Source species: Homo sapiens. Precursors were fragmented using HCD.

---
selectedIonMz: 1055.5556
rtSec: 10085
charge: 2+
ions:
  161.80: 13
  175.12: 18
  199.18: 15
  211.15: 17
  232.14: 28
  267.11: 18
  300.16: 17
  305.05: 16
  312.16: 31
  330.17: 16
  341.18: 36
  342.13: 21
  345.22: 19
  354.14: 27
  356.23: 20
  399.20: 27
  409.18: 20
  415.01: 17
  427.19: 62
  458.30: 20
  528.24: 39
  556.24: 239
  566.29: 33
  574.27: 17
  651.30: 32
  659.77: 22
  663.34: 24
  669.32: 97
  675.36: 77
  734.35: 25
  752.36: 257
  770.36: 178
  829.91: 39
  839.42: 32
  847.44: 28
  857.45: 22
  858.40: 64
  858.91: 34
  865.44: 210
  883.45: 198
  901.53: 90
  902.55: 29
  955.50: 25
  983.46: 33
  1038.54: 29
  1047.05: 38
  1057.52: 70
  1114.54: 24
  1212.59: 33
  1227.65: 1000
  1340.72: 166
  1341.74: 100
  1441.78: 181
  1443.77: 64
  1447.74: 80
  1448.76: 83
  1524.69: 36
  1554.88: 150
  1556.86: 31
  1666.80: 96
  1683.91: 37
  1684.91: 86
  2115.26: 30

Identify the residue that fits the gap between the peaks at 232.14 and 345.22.
The two peaks differ by 113.08; this matches leucine or isoleucine (L/I), residue mass 113.08.

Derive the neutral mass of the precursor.
2109.097 Da, found by subtracting 1.00728 from the m/z and multiplying the difference by 2.

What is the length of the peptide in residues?
Length: 19 residues.

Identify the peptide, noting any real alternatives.
TTSHELTIPNDLIGC(cam)IIGR
Probability: 99%

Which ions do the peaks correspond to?
175.12: y1+
211.15: int(IP)
232.14: y2+
267.11: int(HE)
345.22: y3+
354.14: int(SHE)
399.20: a4+
409.18: b4-H2O+
427.19: b4+
458.30: y4+
528.24: a5+
556.24: b5+
651.30: b6-H2O+
669.32: b6+
675.36: y6+
752.36: b7-H2O+
770.36: b7+
865.44: b8-H2O+
883.45: b8+
901.53: y8+
1047.05: parent-NH3++
1227.65: y11+
1340.72: y12+
1441.78: y13+
1554.88: y14+
1683.91: y15+

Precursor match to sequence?
We calculate m/z 1055.5517, so the error is +3.7 ppm.

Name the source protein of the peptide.
Poly(rC)-binding protein 2 (PCBP2, Q15366), residues 287 to 305.

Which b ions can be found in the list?
b4, b5, b6, b7 and b8.